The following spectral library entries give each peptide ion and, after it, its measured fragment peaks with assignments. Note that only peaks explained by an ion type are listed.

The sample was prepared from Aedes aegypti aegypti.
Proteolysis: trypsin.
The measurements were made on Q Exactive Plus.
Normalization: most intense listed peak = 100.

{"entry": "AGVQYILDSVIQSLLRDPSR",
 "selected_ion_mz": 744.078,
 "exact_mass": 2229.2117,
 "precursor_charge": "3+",
 "moz": [359.203,938.018,799.945,228.134,685.890,1002.048,993.536,101.071,175.119,356.192,129.102,519.256,216.097,136.076,474.234,292.129,157.097,285.156,491.261,391.197,264.133,200.139,592.840,405.211],
 "intensity": [100,72,69,35,35,24,16,14,13,13,12,12,10,10,10,8,7,7,6,6,6,5,5,5],
 "ann": ["y3","y16++","y14++","b3","y12++","y17++","y17-NH3++","a2","y1","b4","int. GV-CO","b5","int. QS","imm. Y","y4","int. QY","int. GV","int. GVQ","a5","int. VQY","int. QY-CO","a3","y10++","int. QYI"]}
Assignment confidence: 98%

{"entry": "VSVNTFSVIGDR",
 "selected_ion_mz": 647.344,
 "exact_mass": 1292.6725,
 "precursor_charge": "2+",
 "moz": [1008.509,793.419,894.467,187.108,159.113,175.119,347.167,460.251,991.486,1107.581,268.165,120.081,1194.610,169.097,559.320,990.501,214.119,495.753,216.098,198.087,301.152,315.167,876.456,1090.551,1177.589,438.734],
 "intensity": [100,82,69,58,50,36,33,33,28,28,27,27,23,23,21,18,17,14,14,10,10,8,8,8,8,7],
 "ann": ["y9","y7","y8","b2","a2","y1","y3","y4","y9-NH3","y10","b3-H2O","imm. F","y11","b2-H2O","y5","y9-H2O","int. VN","y9-H2O++","int. NT","int. NT-H2O","int. SVN","y6-NH3++","y8-H2O","y10-NH3","y11-NH3","y8-H2O++"]}
Assignment confidence: 99%

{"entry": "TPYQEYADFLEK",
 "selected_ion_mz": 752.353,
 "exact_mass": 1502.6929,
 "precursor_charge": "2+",
 "moz": [136.076,120.081,171.113,1014.472,147.113,199.108,129.102,233.128,885.434,536.308,258.145,292.129,1142.538,1305.599,276.155,181.097,1125.511,130.086,261.123,722.372,362.171,701.832,389.182,243.132,389.239,101.071,651.332,490.230,968.394,215.139],
 "intensity": [100,57,35,25,24,23,23,22,20,19,17,15,15,15,14,14,14,13,13,11,11,10,10,9,9,9,9,9,9,8],
 "ann": ["imm. Y","imm. F","a2","y8","y1","b2","y1-H2O","int. PY-CO","y7","y4","y2-H2O","int. YQ","y9","y10","y2","b2-H2O","y9-NH3","y1-NH3","int. PY","y6","b3","y11++","int. PYQ","int. LE","y3","imm. Q","y5","b4","b8","int. LE-CO"]}
Assignment confidence: 99%

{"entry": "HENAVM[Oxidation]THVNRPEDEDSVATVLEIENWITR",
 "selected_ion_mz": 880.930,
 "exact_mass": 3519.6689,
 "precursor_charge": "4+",
 "moz": [1060.541,1173.626,818.414,931.499,1115.992,689.373,659.950,716.651,989.421,276.166,1074.474,243.133,692.972,110.072,1038.956,175.119,750.331,980.412,1124.994,389.250,215.139,575.330,267.108,945.905,630.939,1272.693],
 "intensity": [100,95,83,78,78,55,47,43,37,35,34,32,31,31,26,25,25,25,24,24,21,19,19,18,18,16],
 "ann": ["y8","y9","y6","y7","b20-H2O++","y5","b17+++","b19+++","b17++","y2","b19++","int. LE","b18+++","imm. H","b18++","y1","b20+++","b17-H2O++","b20++","y3","int. IT","y4","b2","b16++","b16+++","y10"]}
Assignment confidence: 90%